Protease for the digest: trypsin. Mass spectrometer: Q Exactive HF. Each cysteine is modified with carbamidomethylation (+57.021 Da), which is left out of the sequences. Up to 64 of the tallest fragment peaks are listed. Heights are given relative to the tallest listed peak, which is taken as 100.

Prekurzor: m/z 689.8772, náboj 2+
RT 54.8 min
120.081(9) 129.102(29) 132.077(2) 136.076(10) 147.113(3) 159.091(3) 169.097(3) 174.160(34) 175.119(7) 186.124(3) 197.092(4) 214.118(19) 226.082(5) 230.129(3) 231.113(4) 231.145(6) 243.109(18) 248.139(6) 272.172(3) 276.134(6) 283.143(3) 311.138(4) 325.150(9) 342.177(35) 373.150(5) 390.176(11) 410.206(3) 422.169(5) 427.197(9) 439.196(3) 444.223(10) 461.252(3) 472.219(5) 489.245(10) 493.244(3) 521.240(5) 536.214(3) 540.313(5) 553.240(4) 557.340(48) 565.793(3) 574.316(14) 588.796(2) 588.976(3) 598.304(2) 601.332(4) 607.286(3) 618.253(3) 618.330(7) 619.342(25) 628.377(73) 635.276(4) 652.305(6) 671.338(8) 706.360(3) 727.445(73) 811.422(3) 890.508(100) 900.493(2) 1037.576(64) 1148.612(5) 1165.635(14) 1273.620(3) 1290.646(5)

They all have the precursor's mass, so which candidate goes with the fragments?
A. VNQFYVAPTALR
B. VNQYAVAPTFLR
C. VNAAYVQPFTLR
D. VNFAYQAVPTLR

Answer: A (VNQFYVAPTALR).

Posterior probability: 0.99
Explained peaks: 120.081 is imm F | 136.076 is imm Y | 169.097 is int(AP) | 175.119 is y1 | 186.124 is a2 | 197.092 is b2-NH3 | 214.118 is b2 | 243.109 is int(NQ) | 248.139 is int(QF-CO) | 276.134 is int(QF) | 283.143 is int(FY-CO) | 311.138 is int(FY) | 325.150 is b3-NH3 | 342.177 is b3 | 390.176 is int(NQF) | 410.206 is int(FYV) | 439.196 is int(QFY) | 461.252 is a4 | 472.219 is b4-NH3 | 489.245 is b4 | 540.313 is y5-NH3 | 553.240 is int(NQFY) | 557.340 is y5 | 574.316 is y10-H2O^2 | 628.377 is y6 | 635.276 is b5-NH3 | 652.305 is b5 | 727.445 is y7 | 890.508 is y8 | 1037.576 is y9 | 1148.612 is y10-NH3 | 1165.635 is y10